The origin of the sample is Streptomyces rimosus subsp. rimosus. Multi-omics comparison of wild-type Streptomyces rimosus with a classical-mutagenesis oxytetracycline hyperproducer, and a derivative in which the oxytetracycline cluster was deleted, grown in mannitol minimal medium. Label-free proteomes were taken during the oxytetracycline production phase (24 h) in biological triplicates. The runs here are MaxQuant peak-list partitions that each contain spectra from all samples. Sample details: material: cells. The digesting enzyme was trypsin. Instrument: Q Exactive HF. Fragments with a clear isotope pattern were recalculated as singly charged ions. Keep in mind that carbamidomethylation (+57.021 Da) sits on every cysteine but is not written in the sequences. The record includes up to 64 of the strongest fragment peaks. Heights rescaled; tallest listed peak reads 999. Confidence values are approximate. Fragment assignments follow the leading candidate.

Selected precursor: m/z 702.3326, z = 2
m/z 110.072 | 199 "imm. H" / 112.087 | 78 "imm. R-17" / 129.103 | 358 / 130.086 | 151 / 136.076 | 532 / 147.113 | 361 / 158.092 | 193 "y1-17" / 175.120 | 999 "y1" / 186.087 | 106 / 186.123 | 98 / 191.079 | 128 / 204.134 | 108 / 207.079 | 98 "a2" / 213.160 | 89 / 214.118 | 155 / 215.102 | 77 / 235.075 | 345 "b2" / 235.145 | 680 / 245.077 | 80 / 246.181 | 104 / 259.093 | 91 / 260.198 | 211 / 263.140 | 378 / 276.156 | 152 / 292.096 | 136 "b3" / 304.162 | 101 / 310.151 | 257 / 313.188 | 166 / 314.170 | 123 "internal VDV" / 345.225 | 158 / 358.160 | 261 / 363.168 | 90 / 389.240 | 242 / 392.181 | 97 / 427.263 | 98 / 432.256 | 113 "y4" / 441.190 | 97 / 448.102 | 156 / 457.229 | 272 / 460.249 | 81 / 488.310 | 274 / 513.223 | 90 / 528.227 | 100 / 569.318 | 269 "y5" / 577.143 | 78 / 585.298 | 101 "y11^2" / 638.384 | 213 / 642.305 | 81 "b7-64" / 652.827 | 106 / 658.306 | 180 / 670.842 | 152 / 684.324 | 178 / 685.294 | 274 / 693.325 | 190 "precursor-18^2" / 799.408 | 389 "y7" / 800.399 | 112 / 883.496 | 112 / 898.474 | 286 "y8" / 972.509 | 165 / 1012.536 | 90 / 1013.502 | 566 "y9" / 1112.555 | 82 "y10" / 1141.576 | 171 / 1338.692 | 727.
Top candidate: M[Oxidation]SGVDVTEHGTVR
Probability: 99%
Lower-ranked matches: none
Mods: oxidation on M1
Formula: C56H94N18O22S
Calculated mass: 1402.6511 Da
Precursor error: -0.3 ppm
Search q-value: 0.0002
Observed mass: 1402.651 Da
Order taken from the database: M1-S2, T7-E8, G10-V12